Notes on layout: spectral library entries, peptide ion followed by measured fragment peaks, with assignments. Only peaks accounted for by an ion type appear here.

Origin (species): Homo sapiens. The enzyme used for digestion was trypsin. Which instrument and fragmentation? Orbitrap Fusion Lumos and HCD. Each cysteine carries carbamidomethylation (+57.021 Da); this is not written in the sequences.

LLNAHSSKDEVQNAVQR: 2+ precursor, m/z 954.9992
```text
158.092 | 2.8 [y1-17]
175.119 | 14.1 [y1]
186.087 | 2.6 [int(NA)]
199.180 | 9.6 [a2]
209.103 | 5.8 [int(AH)]
225.098 | 6.4 [int(HS)]
227.175 | 8.5 [b2]
228.134 | 3.4 [int(LN)]
286.151 | 3.0 [y2-17]
296.135 | 3.0 [int(AHS)]
299.171 | 5.8 [int(LNA)]
303.177 | 9.4 [y2]
323.146 | 5.3 [int(NAH)]
341.218 | 24.4 [b3]
384.260 | 4.1 [a4]
385.219 | 2.5 [y3-17]
402.246 | 7.3 [y3]
410.178 | 3.3 [int(NAHS)]
412.255 | 8.9 [b4]
436.230 | 4.1 [int(LNAH)]
473.283 | 8.2 [y4]
521.319 | 33.3 [a5]
549.314 | 25.3 [b5]
570.299 | 3.2 [y5-17]
587.326 | 13.5 [y5]
608.351 | 3.8 [a6]
618.335 | 4.5 [b6-18]
636.346 | 17.8 [b6]
705.368 | 4.1 [b7-18]
715.385 | 17.9 [y6]
723.377 | 5.2 [b7]
740.369 | 11.2 [y13-18^2]
740.868 | 11.6 [y13-18^2+i]
749.373 | 34.1 [y13^2]
754.373 | 2.9 [b14^2]
775.888 | 2.4 [y14-18^2]
776.384 | 3.4 [y14-17^2]
784.892 | 16.3 [y14^2]
814.453 | 18.8 [y7]
832.908 | 4.0 [y15-18^2]
833.405 | 7.1 [y15-17^2]
833.903 | 9.9 [y15-17^2+i]
841.914 | 23.0 [y15^2]
842.415 | 30.3 [y15^2+i]
851.472 | 7.2 [b8]
889.949 | 2.6 [y16-17^2]
898.455 | 12.6 [y16^2]
925.484 | 3.7 [y8-18]
926.472 | 2.9 [y8-17]
943.495 | 35.3 [y8]
945.993 | 29.4 [prec-18^2]
946.491 | 57.2 [prec-17^2]
966.498 | 7.7 [b9]
1041.503 | 3.3 [y9-17]
1058.522 | 39.2 [y9]
1095.540 | 5.5 [b10]
1186.616 | 22.8 [y10]
1194.608 | 6.9 [b11]
1255.638 | 3.4 [y11-18]
1256.629 | 6.2 [y11-17]
1273.649 | 50.2 [y11]
1322.672 | 2.3 [b12]
1342.668 | 8.5 [y12-18]
1343.663 | 11.1 [y12-17]
1360.682 | 100.0 [y12]
1479.740 | 3.3 [y13-18]
1480.726 | 4.9 [y13-17]
1497.740 | 30.6 [y13]
1507.741 | 3.7 [b14]
1568.777 | 6.3 [y14]
1569.780 | 6.8 [y14+i]
1606.819 | 4.3 [b15]
1682.816 | 4.7 [y15]
1734.883 | 2.3 [b16]
```
Estimated confidence: 0.99